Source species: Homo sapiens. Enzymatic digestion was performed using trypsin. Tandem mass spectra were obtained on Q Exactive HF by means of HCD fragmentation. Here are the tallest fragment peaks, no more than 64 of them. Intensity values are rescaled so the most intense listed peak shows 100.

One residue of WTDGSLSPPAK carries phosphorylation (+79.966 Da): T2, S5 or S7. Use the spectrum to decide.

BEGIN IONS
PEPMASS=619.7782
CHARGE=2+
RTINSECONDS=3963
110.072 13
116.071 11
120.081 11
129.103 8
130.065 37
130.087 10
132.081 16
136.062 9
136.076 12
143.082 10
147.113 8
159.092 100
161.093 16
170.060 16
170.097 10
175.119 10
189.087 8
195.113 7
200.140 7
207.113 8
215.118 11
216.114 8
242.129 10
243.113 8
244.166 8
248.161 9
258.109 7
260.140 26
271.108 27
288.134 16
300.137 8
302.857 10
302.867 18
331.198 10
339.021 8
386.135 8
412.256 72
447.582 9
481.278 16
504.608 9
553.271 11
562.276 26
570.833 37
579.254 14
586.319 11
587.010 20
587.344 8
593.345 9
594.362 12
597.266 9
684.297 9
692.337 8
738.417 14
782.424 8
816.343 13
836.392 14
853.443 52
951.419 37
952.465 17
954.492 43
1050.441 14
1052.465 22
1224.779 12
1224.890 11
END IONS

A fit to y5 at 579.254 and y6 at 692.337 is obtained with S7 and not with S5. A fit to b2 at 288.134, y5 at 579.254 and y9 at 951.419 is obtained with S7 and not with T2. The site turns out to be S7: WTDGSLS[Phospho]PPAK.

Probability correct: 0.99
What each peak is: 159.092 = W immonium; 412.256 = y4; 853.443 = y9-98; 954.492 = y10-98; 951.419 = y9; 260.140 = a2; 1052.465 = y10; 481.278 = y5-98; 288.134 = b2; 738.417 = y8-98; 579.254 = y5; 836.392 = y8; 594.362 = y6-98; 130.087 = y1-17; 692.337 = y6; 147.113 = y1; 129.103 = y1-18; 195.113 = PP internal; 200.140 = y2-18